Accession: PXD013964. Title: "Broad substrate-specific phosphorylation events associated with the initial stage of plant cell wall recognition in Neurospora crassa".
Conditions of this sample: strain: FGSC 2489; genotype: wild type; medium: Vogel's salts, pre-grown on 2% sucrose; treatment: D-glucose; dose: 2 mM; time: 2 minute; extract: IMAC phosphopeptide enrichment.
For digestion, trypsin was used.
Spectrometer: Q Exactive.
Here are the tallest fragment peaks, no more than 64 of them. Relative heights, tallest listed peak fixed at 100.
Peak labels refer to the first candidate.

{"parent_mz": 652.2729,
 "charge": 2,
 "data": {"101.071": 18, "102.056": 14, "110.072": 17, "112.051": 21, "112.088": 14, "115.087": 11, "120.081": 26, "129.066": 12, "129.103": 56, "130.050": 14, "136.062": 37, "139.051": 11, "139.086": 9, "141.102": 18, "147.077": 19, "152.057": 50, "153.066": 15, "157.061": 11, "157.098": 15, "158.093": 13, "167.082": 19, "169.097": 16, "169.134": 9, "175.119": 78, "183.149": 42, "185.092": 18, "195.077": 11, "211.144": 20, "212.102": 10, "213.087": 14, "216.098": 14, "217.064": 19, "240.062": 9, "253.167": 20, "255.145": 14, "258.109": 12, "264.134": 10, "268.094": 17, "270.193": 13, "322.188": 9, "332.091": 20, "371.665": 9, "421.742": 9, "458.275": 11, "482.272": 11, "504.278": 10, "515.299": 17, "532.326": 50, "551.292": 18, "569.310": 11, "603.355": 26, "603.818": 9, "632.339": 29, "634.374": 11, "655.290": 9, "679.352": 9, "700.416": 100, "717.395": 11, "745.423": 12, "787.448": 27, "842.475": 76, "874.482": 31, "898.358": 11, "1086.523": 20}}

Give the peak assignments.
{"175.12": "y(1) +R", "322.19": "y(2) +F", "532.33": "y(4) +PL", "700.42": "y(6) +PA", "787.45": "y(7) +S", "874.48": "y(8) +S", "158.09": "y(1)-NH3", "515.30": "y(4)-NH3", "217.06": "b(2)-H3PO4", "332.09": "b(3)-H3PO4", "112.09": "immonium R-NH3", "120.08": "immonium F"}

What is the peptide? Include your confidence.
M(ox)S(ph)DSSPAPLFR
ID confidence: 99%

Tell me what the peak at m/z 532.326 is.
For m/z 532.326, the assignment is y(4): the last 4 residues (PLFR), charge 1+.

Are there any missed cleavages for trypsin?
No, none.